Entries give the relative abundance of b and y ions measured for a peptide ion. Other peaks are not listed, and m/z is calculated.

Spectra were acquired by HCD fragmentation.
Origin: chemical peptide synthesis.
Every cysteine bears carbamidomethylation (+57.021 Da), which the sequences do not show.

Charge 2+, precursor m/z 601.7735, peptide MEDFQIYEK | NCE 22
	147.113 / 0.08 = y1
	261.090 / 0.65 = b2
	276.155 / 0.08 = y2
	376.117 / 0.20 = b3
	439.219 / 0.21 = y3
	523.186 / 0.04 = b4
	536.253 / 0.02 = y8++
	552.303 / 0.13 = y4
	651.244 / 0.06 = b5
	680.361 / 0.15 = y5
	764.328 / 0.06 = b6
	827.430 / 0.18 = y6
	927.392 / 0.03 = b7
	942.457 / 1.00 = y7
	1056.434 / 0.03 = b8
	1071.499 / 0.41 = y8

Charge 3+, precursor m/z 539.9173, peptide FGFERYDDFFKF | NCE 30
	166.086 / 0.15 = y1
	205.097 / 0.24 = b2
	294.181 / 0.39 = y2
	441.250 / 0.11 = y3
	515.717 / 0.03 = b8++
	569.272 / 0.07 = y8++
	588.318 / 0.10 = y4
	633.793 / 0.24 = y9++
	703.345 / 0.07 = y5
	707.327 / 0.39 = y10++
	726.833 / 0.07 = b11++
	735.838 / 1.00 = y11++
	1030.427 / 0.36 = b8
	1177.495 / 0.65 = b9
	1324.563 / 0.05 = b10

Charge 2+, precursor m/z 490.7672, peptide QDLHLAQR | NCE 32
	175.119 / 0.40 = y1
	244.093 / 0.22 = b2
	303.178 / 0.12 = y2
	312.682 / 0.43 = y5++
	357.177 / 0.10 = b3
	369.224 / 0.17 = y6++
	374.215 / 0.63 = y3
	426.738 / 0.08 = y7++
	487.299 / 1.00 = y4
	494.236 / 0.05 = b4
	607.320 / 0.06 = b5
	624.358 / 0.69 = y5
	737.442 / 0.31 = y6
	852.469 / 0.12 = y7

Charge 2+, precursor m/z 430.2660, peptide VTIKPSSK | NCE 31
	147.113 / 0.20 = y1
	201.123 / 0.25 = b2
	234.145 / 0.08 = y2
	273.666 / 0.03 = y5++
	321.177 / 0.06 = y3
	330.208 / 0.06 = y6++
	380.732 / 0.39 = y7++
	418.230 / 1.00 = y4
	546.325 / 0.44 = y5
	659.409 / 0.39 = y6
	760.456 / 0.36 = y7

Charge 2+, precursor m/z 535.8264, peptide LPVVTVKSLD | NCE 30
	134.045 / 0.03 = y1
	211.144 / 0.29 = b2
	247.129 / 0.02 = y2
	310.213 / 0.18 = b3
	334.161 / 0.01 = y3
	409.281 / 0.08 = b4
	412.766 / 0.06 = b8++
	462.256 / 0.14 = y4
	469.308 / 0.03 = b9++
	479.284 / 1.00 = y9++
	510.329 / 0.03 = b5
	561.324 / 0.10 = y5
	609.397 / 0.01 = b6
	662.372 / 0.31 = y6
	737.492 / 0.01 = b7
	761.440 / 0.48 = y7
	824.524 / 0.03 = b8
	860.509 / 0.24 = y8
	957.562 / 0.06 = y9

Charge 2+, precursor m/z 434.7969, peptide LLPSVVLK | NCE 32
	147.113 / 0.13 = y1
	227.175 / 0.18 = b2
	260.197 / 0.12 = y2
	321.713 / 0.63 = y6++
	359.265 / 0.13 = y3
	458.334 / 0.10 = y4
	545.366 / 0.25 = y5
	642.419 / 1.00 = y6
	755.503 / 0.01 = y7

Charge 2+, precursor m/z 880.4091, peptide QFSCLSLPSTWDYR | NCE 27
	175.119 / 0.02 = y1
	276.134 / 0.08 = b2
	338.182 / 0.14 = y2
	363.166 / 0.05 = b3
	453.209 / 0.03 = y3
	523.197 / 0.03 = b4
	636.281 / 0.03 = b5
	639.289 / 0.03 = y4
	723.313 / 0.03 = b6
	740.336 / 0.02 = y5
	827.368 / 0.04 = y6
	836.397 / 0.05 = b7
	924.421 / 1.00 = y7
	1037.505 / 0.16 = y8
	1124.537 / 0.33 = y9
	1237.621 / 0.08 = y10
	1397.652 / 0.05 = y11
	1484.684 / 0.08 = y12

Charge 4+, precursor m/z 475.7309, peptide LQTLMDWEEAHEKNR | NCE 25
	175.119 / 0.03 = y1
	242.150 / 0.20 = b2
	289.162 / 0.02 = y2
	342.183 / 0.07 = y5++
	343.198 / 0.19 = b3
	377.701 / 0.13 = y6++
	400.191 / 0.10 = y9+++
	417.257 / 0.05 = y3
	438.534 / 0.04 = y10+++
	442.223 / 0.49 = y7++
	456.282 / 0.21 = b4
	482.214 / 0.05 = y11+++
	506.744 / 1.00 = y8++
	519.909 / 0.01 = y12+++
	546.299 / 0.09 = y4
	553.591 / 0.02 = y13+++
	587.322 / 0.05 = b5
	599.784 / 0.69 = y9++
	657.297 / 0.81 = y10++
	683.358 / 0.05 = y5
	702.349 / 0.13 = b6
	722.817 / 0.35 = y11++
	754.395 / 0.04 = y6
	779.359 / 0.02 = y12++
	883.438 / 0.03 = y7
	888.428 / 0.02 = b7
	1012.481 / 0.01 = y8

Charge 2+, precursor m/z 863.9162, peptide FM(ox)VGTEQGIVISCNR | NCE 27
	175.119 / 0.04 = y1
	289.162 / 0.06 = y2
	295.111 / 0.76 = b2
	394.180 / 0.28 = b3
	449.193 / 0.15 = y3
	451.201 / 0.08 = b4
	536.225 / 1.00 = y4
	552.249 / 0.07 = b5
	649.309 / 0.52 = y5
	716.864 / 0.25 = y13++
	748.377 / 0.72 = y6
	790.382 / 0.05 = y14++
	809.350 / 0.07 = b7
	861.461 / 0.06 = y7
	918.483 / 0.66 = y8
	979.455 / 0.06 = b9
	1046.541 / 0.48 = y9
	1078.524 / 0.08 = b10
	1175.584 / 0.34 = y10
	1276.631 / 0.17 = y11
	1333.653 / 0.76 = y12
	1432.721 / 0.66 = y13

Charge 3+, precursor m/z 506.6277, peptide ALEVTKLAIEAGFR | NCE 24
	175.119 / 0.02 = y1
	185.128 / 0.23 = b2
	314.171 / 0.08 = b3
	346.690 / 0.03 = y6++
	379.209 / 0.10 = y3
	413.239 / 0.02 = b4
	413.755 / 0.01 = b8++
	450.246 / 0.16 = y4
	502.798 / 0.05 = y9++
	553.322 / 0.20 = y10++
	579.289 / 0.19 = y5
	602.856 / 0.30 = y11++
	642.382 / 0.03 = b6
	667.377 / 1.00 = y12++
	692.373 / 0.08 = y6
	723.919 / 0.02 = y13++
	755.466 / 0.05 = b7
	763.410 / 0.10 = y7
	826.503 / 0.09 = b8
	876.494 / 0.10 = y8
	939.587 / 0.02 = b9

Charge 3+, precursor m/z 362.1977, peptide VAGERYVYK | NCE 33
	147.113 / 1.00 = y1
	171.113 / 0.13 = b2
	310.176 / 0.56 = y2
	338.674 / 0.01 = b6++
	364.708 / 0.03 = y5++
	409.245 / 0.04 = y3
	429.229 / 0.02 = y6++
	457.740 / 0.22 = y7++
	493.259 / 0.34 = y8++
	513.278 / 0.01 = b5
	572.308 / 0.04 = y4
	676.341 / 1.00 = b6
	728.409 / 0.05 = y5
	914.473 / 0.10 = y7

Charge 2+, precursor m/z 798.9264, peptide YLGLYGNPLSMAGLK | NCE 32
	147.113 / 0.05 = y1
	260.197 / 0.02 = y2
	277.155 / 0.50 = b2
	317.218 / 0.12 = y3
	334.176 / 1.00 = b3
	388.255 / 0.14 = y4
	408.736 / 0.04 = y8++
	447.260 / 0.10 = b4
	465.758 / 0.01 = y9++
	519.296 / 0.11 = y5
	575.800 / 0.02 = y11++
	606.328 / 0.22 = y6
	610.324 / 0.02 = b5
	719.412 / 0.05 = y7
	781.388 / 0.02 = b7
	816.465 / 0.80 = y8
	930.508 / 0.16 = y9
	987.529 / 0.71 = y10
	1150.593 / 0.73 = y11
	1263.677 / 0.07 = y12
	1320.698 / 0.46 = y13
	1433.782 / 0.02 = y14